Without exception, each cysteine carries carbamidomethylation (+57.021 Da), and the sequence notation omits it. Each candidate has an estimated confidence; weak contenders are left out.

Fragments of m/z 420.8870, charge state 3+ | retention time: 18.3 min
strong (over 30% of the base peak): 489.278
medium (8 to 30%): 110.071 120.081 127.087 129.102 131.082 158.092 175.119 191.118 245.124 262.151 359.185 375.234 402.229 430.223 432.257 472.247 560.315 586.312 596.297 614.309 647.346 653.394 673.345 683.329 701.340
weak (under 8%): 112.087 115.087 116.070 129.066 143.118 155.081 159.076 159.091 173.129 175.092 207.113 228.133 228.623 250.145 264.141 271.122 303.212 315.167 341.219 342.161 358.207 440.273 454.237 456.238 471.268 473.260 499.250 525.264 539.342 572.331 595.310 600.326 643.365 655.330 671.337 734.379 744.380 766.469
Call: AMRAPSSAGGLSR
Certainty: confident
Formula: C50H89N19O17S | Calculated mass: 1259.6405 Da | Mass error: -1.0 ppm | Matched intensity: 70% | Observed mass: 1259.639 Da
Annotation: 175.119 is y1, 262.151 is y2, 375.234 is y3, 432.257 is y4, 489.278 is y5, 560.315 is y6, 647.346 is y7, 734.379 is y8, 595.310 is y12^2+, 359.185 is b3, 430.223 is b4, 264.141 is b5^2+, 614.309 is b6, 701.340 is b7, 158.092 is y1-NH3, 245.124 is y2-NH3, 358.207 is y3-NH3, 471.268 is y5-H2O, 472.247 is y5-NH3, 342.161 is b3-NH3, 596.297 is b6-H2O, 683.329 is b7-H2O, 175.092 is a2, 402.229 is a4, 586.312 is a6, 673.345 is a7, 129.066 is AG internal, 131.082 is SA-CO internal, 159.076 is SA internal, 228.133 is GGL internal, 315.167 is GGLS internal, 456.238 is MRAP internal, 112.087 is R-NH3 immonium

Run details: The sample: run type: standard. Fragmentation mode: HCD. Origin: chemical peptide synthesis.